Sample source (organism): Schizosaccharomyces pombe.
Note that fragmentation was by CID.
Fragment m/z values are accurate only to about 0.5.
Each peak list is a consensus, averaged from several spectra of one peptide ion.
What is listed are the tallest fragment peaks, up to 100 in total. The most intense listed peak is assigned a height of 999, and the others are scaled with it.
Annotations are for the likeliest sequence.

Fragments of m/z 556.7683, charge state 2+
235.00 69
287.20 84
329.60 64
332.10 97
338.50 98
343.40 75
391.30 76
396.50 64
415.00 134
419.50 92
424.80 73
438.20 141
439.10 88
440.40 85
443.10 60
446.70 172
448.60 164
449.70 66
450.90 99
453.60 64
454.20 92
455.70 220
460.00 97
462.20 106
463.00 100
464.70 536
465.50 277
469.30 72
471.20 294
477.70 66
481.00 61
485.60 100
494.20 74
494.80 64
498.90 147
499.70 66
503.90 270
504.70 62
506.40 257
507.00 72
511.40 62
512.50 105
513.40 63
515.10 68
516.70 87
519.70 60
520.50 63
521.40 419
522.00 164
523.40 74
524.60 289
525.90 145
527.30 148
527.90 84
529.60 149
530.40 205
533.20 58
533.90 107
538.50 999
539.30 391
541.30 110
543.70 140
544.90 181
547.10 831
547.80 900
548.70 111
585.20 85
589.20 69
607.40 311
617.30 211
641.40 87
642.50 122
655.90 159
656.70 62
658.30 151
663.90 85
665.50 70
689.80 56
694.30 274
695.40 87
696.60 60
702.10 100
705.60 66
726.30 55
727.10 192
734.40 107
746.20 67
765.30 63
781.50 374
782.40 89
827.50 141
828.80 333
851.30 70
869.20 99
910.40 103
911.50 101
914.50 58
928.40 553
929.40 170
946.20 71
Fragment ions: {"y5": 607.40, "y6 +S": 694.30, "y7 +S": 781.50, "y8 +F": 928.40, "y8^2+": 464.70, "y9^2+ +L": 521.40, "b4": 419.50, "y4 or b5": 506.40, "precursor-H2O^2+": 547.80, "y6 13C": 695.40, "y7 13C": 782.40, "y8 13C": 929.40}
Possible sequences:
#1 ALFSSTDM(+15.99)PK [0.99]
Chemical formula: C48H77N11O17S
Theoretical neutral mass: 1111.5220 Da
Explained intensity: 26%
Residues whose order the peaks leave open: T6-K10